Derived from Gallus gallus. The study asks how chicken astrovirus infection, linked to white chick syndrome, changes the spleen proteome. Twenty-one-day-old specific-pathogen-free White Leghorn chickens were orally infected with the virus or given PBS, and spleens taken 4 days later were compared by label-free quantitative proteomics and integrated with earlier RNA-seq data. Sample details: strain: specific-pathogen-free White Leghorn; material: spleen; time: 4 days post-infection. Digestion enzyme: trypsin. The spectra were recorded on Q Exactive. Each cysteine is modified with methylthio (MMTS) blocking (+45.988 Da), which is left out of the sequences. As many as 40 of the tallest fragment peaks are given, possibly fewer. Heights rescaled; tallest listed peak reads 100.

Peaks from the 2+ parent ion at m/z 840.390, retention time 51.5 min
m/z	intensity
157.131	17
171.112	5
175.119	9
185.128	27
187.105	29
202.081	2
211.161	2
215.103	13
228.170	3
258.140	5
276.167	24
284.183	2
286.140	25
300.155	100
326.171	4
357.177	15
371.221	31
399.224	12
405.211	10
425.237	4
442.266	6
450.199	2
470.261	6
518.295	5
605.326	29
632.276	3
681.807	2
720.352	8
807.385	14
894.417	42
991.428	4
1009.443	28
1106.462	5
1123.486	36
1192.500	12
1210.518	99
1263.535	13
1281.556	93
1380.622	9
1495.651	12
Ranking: {"LADVASNDSSDSLETR": "confident, 99%"}
Modified residues: none
Formula: C66H110N20O31
Calculated monoisotopic mass: 1678.7646 Da
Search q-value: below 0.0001
Order not fixed by the main ion series: L1-A2
Fragment annotation:
300.155  b3
1210.518  y11
1281.556  y12
894.417  y8
1123.486  y10
605.326  y5
1009.443  y9
185.128  b2
286.140  internal ADV
276.167  y2
157.131  a2
357.177  internal ADVA
807.385  y7
1263.535  y12-H2O
215.103  internal DV
399.224  b4
1495.651  y14
1192.500  y11-H2O
405.211  y3
1380.622  y13
175.119  y1
720.352  y6
470.261  b5
442.266  a5
518.295  y4
1106.462  y10-NH3
171.112  internal VA
991.428  y9-H2O
632.276  y12-H2O++
202.081  internal SN
681.807  y13-H2O++